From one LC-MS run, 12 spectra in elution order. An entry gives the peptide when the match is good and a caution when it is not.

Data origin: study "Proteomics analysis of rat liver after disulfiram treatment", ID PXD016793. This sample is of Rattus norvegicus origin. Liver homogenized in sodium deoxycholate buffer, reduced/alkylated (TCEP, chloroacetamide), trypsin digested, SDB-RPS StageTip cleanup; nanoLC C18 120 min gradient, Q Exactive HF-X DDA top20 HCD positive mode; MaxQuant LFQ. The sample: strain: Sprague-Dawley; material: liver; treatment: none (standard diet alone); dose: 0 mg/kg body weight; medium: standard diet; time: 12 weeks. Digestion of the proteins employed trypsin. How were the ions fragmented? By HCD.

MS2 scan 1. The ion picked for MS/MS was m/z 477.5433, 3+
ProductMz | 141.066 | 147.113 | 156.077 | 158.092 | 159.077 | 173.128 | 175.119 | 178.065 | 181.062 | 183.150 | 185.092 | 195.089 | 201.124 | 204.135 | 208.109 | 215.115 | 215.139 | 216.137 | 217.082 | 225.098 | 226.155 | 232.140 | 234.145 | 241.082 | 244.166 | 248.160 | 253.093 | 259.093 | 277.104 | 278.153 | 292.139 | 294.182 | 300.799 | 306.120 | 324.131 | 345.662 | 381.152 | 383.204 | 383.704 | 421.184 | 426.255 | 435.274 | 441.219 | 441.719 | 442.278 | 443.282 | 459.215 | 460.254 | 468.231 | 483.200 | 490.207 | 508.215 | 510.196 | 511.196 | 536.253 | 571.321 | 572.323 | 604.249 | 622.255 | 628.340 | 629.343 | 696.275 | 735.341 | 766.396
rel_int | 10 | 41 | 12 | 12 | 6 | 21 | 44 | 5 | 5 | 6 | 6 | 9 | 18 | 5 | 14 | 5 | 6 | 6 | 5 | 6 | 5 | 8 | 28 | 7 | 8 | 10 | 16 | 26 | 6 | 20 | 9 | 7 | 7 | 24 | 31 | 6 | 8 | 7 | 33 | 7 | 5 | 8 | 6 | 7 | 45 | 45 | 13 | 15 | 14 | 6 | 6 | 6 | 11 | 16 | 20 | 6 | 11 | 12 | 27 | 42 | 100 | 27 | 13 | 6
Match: H[+57.0215]PESNLC[+57.0215]C[+57.0215]QTK (prob. 0.55); else [+57.0215]-HPESNLC[+57.0215]C[+57.0215]QTK (prob. 0.35)
Fragment ions for the leading candidate:
y1	147.113
y2	248.160
y4	536.253
y5	696.275
b2	292.139
b3	421.184
b4	508.215
b5	622.255
b6	735.341
b4-H2O	490.207
b5-H2O	604.249

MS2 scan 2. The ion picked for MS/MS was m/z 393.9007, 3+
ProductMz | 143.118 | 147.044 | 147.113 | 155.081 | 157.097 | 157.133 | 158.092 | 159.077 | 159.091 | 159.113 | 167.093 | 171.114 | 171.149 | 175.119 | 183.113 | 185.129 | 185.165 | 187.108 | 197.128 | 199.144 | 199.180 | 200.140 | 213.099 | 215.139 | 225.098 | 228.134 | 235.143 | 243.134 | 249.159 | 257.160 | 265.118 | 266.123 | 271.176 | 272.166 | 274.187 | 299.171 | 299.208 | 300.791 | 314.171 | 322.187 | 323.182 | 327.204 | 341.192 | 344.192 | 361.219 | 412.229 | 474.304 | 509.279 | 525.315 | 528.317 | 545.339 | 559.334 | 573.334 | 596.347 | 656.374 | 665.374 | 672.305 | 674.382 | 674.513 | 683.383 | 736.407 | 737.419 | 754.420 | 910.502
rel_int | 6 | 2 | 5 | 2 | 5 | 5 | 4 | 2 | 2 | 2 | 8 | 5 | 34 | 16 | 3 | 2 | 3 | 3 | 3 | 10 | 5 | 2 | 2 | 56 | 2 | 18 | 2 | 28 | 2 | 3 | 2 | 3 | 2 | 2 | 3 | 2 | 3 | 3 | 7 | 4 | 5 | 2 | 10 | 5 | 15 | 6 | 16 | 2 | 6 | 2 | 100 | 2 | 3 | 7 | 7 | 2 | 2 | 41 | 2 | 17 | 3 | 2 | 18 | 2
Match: VVAGVASALAH[+57.0215]K (prob. 0.85)
Monoisotopic mass: 1178.6772 Da
Intensity explained: 27%
Fragment ions:
y1	147.113
y2	341.192
y3	412.229
y4	525.315
y5	596.347
y6	683.383
y7	754.420
y9	910.502
b2	199.144
b4	327.204
y2-H2O	323.182
y6-H2O	665.374
y7-H2O	736.407
a2	171.149
a4	299.208
internal-VAG	228.134
internal-AGVA	299.171

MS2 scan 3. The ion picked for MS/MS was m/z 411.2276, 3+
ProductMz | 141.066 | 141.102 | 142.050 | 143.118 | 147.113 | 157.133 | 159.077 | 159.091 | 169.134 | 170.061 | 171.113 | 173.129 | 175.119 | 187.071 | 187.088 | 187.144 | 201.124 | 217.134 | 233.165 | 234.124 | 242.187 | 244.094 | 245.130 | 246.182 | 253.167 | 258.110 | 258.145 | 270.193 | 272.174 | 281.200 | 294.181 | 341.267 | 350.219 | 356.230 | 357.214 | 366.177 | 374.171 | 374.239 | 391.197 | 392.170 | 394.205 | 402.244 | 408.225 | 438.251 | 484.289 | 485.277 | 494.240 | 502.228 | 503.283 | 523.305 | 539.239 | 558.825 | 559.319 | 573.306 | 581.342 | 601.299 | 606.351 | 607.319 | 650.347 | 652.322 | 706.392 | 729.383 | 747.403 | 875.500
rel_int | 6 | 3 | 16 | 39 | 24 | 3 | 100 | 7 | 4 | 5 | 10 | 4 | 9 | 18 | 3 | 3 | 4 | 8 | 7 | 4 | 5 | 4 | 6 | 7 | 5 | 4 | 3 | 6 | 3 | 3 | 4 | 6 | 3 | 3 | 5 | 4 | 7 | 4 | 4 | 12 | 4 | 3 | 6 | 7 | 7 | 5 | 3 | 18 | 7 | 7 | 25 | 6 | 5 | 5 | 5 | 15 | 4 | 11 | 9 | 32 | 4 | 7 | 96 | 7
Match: N[+0.9840]AGLKPFEQVK (prob. 0.98)
Monoisotopic mass: 1230.6608 Da
Intensity explained: 63%
Fragment ions:
y1	147.113
y2	246.182
y3	374.239
y4	503.283
y5	650.347
y6	747.403
y7	875.500
y7^2	438.251
y9^2	523.305
y10^2	558.825
b2	187.071
b3	244.094
b5	485.277
b7	729.383
y3-H2O	356.230
y3-NH3	357.214
a2	159.077
internal-GL-CO	143.118
internal-GL	171.113
internal-PF-CO	217.134
internal-LK	242.187
internal-PF	245.130
internal-EQ	258.110
internal-PFE	374.171
internal-PFEQ	502.228
internal-PFEQV	601.299

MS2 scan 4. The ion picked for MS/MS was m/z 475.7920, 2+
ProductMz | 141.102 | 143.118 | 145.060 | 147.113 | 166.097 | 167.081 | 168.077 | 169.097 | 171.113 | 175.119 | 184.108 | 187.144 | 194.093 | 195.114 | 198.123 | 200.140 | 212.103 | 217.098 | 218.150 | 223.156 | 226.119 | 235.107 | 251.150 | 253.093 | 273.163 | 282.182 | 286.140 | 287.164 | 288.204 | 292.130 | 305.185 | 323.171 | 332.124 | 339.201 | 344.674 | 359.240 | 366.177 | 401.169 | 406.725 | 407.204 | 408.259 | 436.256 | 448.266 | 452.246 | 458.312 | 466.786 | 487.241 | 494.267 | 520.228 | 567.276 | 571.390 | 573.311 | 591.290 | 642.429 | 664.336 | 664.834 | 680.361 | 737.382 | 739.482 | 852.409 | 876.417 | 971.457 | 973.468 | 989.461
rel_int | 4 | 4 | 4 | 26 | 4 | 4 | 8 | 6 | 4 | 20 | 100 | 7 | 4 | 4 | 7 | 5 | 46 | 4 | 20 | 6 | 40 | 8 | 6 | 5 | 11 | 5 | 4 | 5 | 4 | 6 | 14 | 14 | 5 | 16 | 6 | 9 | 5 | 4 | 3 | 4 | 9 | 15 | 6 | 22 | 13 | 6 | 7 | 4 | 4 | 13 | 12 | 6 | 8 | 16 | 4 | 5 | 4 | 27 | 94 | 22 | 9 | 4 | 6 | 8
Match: QT[-18.0106]PALVALR (prob. 0.90)
Monoisotopic mass: 949.5709 Da
Intensity explained: 45%
Fragment ions:
y1	175.119
y2	288.204
y3	359.240
y4	458.312
y5	571.390
y6	642.429
y7	739.482
b2	212.103
b2-H2O	194.093
b3-NH3	292.130
a2	184.108
p-H2O^2	466.786
internal-PA-CO	141.102
internal-VA-CO	143.118
internal-PA	169.097
internal-VA	171.113
internal-PAL	282.182

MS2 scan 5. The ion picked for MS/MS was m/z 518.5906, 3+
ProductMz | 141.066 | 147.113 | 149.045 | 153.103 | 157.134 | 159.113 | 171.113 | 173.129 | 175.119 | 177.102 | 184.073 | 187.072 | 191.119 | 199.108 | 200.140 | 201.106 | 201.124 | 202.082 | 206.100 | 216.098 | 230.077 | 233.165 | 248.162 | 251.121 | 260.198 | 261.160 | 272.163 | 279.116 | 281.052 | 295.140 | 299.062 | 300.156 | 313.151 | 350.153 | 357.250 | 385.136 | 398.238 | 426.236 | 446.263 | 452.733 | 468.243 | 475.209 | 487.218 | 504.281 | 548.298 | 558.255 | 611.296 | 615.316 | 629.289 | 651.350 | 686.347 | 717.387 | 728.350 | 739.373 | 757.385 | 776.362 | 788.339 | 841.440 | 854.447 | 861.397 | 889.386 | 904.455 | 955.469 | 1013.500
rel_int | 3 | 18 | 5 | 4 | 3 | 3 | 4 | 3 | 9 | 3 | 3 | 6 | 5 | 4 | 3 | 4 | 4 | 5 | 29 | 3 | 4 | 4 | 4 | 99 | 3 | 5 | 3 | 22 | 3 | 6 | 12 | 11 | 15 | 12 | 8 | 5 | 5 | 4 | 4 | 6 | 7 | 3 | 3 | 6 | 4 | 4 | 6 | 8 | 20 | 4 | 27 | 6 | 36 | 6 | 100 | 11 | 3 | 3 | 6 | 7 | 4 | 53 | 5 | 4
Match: NDPMGAIHNVESLR as its M+1 isotope (prob. 0.70)
Fragment ions:
y1	175.119
y4	504.281
y6	717.387
y7	854.447
y10^2	548.298
b2	230.077
a2	202.082

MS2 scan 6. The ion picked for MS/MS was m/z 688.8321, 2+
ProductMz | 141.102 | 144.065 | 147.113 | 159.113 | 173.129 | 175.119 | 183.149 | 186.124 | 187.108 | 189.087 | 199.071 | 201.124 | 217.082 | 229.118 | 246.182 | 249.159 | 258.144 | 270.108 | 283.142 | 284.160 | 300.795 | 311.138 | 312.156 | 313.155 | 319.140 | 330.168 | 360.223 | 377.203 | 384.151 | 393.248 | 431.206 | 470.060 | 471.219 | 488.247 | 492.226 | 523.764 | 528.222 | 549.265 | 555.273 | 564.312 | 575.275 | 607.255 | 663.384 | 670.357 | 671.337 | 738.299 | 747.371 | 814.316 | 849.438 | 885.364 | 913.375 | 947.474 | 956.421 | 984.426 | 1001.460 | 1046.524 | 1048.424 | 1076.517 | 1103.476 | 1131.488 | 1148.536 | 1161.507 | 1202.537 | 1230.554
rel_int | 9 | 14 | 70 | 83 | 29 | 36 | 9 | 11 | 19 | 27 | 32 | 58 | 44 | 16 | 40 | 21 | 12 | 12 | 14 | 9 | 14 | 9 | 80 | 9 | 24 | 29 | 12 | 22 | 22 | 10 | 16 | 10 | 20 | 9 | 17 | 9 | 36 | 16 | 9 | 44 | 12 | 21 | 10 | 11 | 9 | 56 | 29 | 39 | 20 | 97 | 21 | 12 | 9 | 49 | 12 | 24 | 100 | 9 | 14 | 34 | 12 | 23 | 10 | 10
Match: C[+39.9949]LRDGGGDVAFVK (prob. 0.65)
Fragment ions:
y1	147.113
y2	246.182
y3	393.248
y9	849.438
b4	528.222
b8	814.316
b9	913.375
b10	984.426
b11	1131.488
b12	1230.554
a10	956.421

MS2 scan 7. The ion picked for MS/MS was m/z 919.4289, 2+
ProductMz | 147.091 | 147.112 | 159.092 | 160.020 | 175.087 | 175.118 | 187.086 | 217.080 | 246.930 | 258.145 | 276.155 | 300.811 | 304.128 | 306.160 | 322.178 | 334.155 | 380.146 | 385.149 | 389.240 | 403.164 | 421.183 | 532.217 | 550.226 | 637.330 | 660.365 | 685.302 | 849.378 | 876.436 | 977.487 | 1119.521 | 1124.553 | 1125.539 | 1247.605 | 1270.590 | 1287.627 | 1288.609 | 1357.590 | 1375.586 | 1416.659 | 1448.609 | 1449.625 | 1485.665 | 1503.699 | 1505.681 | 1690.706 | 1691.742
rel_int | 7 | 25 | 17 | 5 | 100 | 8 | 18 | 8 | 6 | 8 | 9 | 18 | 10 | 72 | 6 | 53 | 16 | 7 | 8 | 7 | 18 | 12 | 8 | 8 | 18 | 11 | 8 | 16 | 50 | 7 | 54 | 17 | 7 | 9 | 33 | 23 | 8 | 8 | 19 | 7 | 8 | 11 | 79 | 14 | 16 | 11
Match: FWSEYFTTDRDLEK as its M+1 isotope (prob. 0.99)
Monoisotopic mass: 1835.8366 Da
Intensity explained: 65%
Fragment ions:
y1	147.112
y2	276.155
y3	389.240
y5	660.365
y7	876.436
y8	977.487
y9	1124.553
y10	1287.627
y11	1416.659
y12	1503.699
b2	334.155
b3	421.183
b4	550.226
b11	1448.609
b13	1690.706
y2-H2O	258.145
y10-NH3	1270.590
y12-H2O	1485.665
b4-H2O	532.217
a2	306.160
internal-SE	217.080
internal-SEY	380.146
immonium W	159.092
b11 isotope	1449.625

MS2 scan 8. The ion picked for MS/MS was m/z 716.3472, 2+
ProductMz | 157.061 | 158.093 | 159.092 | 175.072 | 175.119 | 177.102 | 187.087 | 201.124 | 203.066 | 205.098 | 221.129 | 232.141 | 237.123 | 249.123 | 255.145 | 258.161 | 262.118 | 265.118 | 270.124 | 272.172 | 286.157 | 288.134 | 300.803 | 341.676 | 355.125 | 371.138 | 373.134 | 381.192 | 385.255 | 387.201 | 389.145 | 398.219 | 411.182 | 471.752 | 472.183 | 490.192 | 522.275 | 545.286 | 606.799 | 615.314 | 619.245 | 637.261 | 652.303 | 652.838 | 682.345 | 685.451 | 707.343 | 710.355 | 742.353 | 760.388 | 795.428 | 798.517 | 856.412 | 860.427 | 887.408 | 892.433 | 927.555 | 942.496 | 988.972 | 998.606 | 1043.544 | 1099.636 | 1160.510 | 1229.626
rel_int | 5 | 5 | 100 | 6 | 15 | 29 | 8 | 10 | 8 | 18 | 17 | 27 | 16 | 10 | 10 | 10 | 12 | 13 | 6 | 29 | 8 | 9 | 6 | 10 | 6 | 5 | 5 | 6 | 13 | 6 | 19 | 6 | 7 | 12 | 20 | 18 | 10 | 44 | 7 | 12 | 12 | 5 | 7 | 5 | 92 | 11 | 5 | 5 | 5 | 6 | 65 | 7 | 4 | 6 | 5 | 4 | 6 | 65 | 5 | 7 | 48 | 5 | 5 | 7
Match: SDWTFLHC[+57.0215]LPR (prob. 0.99)
Monoisotopic mass: 1430.6765 Da
Intensity explained: 72%
Fragment ions:
y1	175.119
y2	272.172
y3	385.255
y4	545.286
y5	682.345
y5^2	341.676
y6	795.428
y6^2	398.219
y7	942.496
y7^2	471.752
y8	1043.544
y8^2	522.275
y9	1229.626
y9^2	615.314
b2	203.066
b3	389.145
b4	490.192
b5	637.261
b7	887.408
b9	1160.510
y1-NH3	158.093
y2-NH3	255.145
y9-NH3^2	606.799
b3-H2O	371.138
b4-H2O	472.183
b5-H2O	619.245
a2	175.072
p-H2O^2	707.343
internal-TF-CO	221.129
internal-TF	249.123
internal-WT-H2O	270.124
internal-WT	288.134
internal-LHC[+57.0215]	411.182
immonium W	159.092

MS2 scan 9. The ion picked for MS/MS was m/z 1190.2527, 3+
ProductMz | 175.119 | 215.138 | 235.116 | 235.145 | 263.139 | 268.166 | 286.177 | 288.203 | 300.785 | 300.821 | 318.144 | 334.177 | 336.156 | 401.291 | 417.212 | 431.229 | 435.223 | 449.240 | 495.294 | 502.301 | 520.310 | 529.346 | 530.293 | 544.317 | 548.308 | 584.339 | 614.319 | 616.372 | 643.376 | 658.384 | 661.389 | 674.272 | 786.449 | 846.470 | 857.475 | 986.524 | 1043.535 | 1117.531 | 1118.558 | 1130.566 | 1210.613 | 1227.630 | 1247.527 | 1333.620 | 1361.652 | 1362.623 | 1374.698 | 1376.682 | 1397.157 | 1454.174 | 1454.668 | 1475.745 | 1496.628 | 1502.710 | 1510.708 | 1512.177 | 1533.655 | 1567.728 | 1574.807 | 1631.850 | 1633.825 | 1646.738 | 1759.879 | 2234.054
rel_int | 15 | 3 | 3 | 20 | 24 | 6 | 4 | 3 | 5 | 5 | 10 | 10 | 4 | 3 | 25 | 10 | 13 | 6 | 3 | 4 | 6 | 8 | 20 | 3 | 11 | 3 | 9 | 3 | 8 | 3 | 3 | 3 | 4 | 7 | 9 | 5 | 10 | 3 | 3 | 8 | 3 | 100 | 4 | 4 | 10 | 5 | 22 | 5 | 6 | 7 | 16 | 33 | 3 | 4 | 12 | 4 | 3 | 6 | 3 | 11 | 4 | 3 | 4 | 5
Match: VYATILNAGTNTDGC[+57.0215]KEQGVTFPSGEAQEQLIR as its M+1 isotope (prob. 0.99)
Monoisotopic mass: 3566.7311 Da
Intensity explained: 84%
Fragment ions:
y1	175.119
y2	288.203
y3	401.291
y4	529.346
y5	658.384
y6	786.449
y7	857.475
y8	986.524
y9	1043.535
y10	1130.566
y11	1227.630
y11^2	614.319
y12	1374.698
y13	1475.745
y14	1574.807
y15	1631.850
y16	1759.879
y20	2234.054
y20^2	1117.531
y25^2	1361.652
y26^2	1397.157
y27^2	1454.174
y28^2	1510.708
b2	263.139
b3	334.177
b4	435.223
b5	548.308
b6	661.389
b8	846.470
y11-NH3	1210.613
b4-H2O	417.212
b5-H2O	530.293
b6-H2O	643.376
a2	235.145
a5	520.310
internal-TI	215.138
internal-ATI-H2O	268.166
internal-ATI	286.177
internal-YAT-H2O	318.144
internal-YAT	336.156
internal-YATI	449.240
y27^2 isotope	1454.668

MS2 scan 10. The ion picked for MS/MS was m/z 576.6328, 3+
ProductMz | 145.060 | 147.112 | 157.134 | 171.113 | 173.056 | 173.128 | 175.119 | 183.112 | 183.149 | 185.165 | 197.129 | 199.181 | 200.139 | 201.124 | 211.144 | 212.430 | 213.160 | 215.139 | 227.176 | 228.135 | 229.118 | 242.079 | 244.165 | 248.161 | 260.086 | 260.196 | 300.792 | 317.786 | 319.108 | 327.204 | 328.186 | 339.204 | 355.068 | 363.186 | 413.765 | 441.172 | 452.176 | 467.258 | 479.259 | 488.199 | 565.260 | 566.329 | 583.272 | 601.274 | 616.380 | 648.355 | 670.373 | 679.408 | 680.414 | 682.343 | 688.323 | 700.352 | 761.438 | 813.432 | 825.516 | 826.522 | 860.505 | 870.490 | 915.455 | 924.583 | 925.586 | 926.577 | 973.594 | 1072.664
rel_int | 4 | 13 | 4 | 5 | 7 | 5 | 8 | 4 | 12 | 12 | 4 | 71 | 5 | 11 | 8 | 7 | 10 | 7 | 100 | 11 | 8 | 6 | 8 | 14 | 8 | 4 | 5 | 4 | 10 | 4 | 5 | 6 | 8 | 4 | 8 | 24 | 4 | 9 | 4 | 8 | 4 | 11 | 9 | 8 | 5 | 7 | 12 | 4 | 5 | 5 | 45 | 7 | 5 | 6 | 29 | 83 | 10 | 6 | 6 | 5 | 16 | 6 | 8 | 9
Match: DGSIDLVINLPNNN[+0.9840]TK (prob. 0.85); else DGSIDLVINLPN[+0.9840]NNTK (prob. 0.05); else DGSIDLVINLPNN[+0.9840]NTK (prob. 0.05)
Monoisotopic mass: 1726.8737 Da
Intensity explained: 19%
Fragment ions for the leading candidate:
y1	147.112
y2	248.161
y3	363.186
y6	688.323
y8	915.455
b2	173.056
b3	260.086
b5	488.199
b6	601.274
b7	700.352
b8	813.432
b3-H2O	242.079
b6-H2O	583.272
b7-H2O	682.343
a2	145.060

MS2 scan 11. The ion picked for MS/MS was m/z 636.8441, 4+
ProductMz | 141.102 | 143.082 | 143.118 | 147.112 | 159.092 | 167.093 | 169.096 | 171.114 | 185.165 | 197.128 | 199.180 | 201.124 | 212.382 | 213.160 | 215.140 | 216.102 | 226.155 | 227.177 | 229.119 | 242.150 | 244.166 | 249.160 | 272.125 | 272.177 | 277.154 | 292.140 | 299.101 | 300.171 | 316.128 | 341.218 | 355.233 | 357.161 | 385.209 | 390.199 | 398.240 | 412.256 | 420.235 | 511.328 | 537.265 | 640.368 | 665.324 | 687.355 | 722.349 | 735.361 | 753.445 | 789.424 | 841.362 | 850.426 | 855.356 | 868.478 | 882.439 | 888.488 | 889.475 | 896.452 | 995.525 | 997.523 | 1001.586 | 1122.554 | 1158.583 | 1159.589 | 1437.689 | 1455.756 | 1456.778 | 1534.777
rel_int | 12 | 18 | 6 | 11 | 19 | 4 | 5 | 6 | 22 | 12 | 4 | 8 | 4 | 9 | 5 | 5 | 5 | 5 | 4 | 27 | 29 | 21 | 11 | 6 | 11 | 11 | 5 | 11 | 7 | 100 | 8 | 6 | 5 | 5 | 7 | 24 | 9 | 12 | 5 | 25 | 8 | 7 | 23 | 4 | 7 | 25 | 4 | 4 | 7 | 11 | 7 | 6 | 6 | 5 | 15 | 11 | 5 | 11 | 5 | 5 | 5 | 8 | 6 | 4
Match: AAVLWEPH[+57.0215]KPFTIEDIEVAPPK (prob. 0.40); else AAVLWEPHK[+57.0215]PFTIEDIEVAPPK (prob. 0.30)
Fragment ions for the leading candidate:
y1	147.112
y2	244.166
y3	341.218
y3^2	171.114
y4	412.256
y5	511.328
y6	640.368
y7	753.445
y8	868.478
y9	997.523
y13	1455.756
y15^2	889.475
b2	143.082
b3	242.150
b4	355.233
b15^2	896.452
y2-H2O	226.155
internal-AP-CO	141.102
internal-AP	169.096
internal-VL-CO	185.165
internal-TI-H2O	197.128
internal-DI-CO	201.124
internal-VL	213.160
internal-TI	215.140
internal-DI	229.119
internal-LW-CO	272.177
internal-PH[+57.0215]	292.140
internal-LW	300.171
internal-WE	316.128
internal-PH[+57.0215]K	420.235
immonium W	159.092

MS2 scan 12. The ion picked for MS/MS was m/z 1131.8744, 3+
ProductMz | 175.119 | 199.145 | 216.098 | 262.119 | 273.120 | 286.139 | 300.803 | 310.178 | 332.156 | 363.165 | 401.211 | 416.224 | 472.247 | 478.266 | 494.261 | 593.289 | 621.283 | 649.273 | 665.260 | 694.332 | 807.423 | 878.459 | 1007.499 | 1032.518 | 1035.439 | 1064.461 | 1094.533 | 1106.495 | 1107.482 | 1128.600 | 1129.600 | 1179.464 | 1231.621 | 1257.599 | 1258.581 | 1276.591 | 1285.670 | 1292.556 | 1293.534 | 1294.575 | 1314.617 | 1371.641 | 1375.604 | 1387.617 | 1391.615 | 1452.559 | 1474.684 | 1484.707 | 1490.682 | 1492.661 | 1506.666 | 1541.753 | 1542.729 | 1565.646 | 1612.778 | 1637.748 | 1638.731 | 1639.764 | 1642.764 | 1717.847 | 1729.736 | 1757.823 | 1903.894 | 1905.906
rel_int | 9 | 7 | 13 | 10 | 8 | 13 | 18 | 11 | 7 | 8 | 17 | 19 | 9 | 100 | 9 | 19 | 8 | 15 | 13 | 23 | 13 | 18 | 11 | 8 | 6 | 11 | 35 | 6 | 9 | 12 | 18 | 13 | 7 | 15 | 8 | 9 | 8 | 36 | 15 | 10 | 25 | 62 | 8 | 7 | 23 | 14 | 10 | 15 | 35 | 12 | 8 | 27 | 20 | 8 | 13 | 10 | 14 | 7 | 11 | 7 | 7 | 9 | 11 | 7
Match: GYSFGHP[+15.9949]SSVAGEVVFNTGLGGYSEALTDPAYK (prob. 0.55); else GYSFGH[+15.9949]PSSVAGEVVFNTGLGGYSEALTDPAYK (prob. 0.15)
Fragment ions for the leading candidate:
y2	310.178
y4	478.266
y5	593.289
y6	694.332
y7	807.423
y8	878.459
y9	1007.499
y10	1094.533
y11	1257.599
y12	1314.617
y13	1371.641
y14	1484.707
y15	1541.753
y16	1642.764
y18	1903.894
b6	649.273
b10	1035.439
b11	1106.495
b13	1292.556
b14	1391.615
b15	1490.682
b16	1637.748
b25^2	1258.581
b31^2	1542.729
internal-VV	199.145
internal-NT	216.098
internal-FN	262.119
internal-NTG	273.120
internal-GEV	286.139
internal-FNT	363.165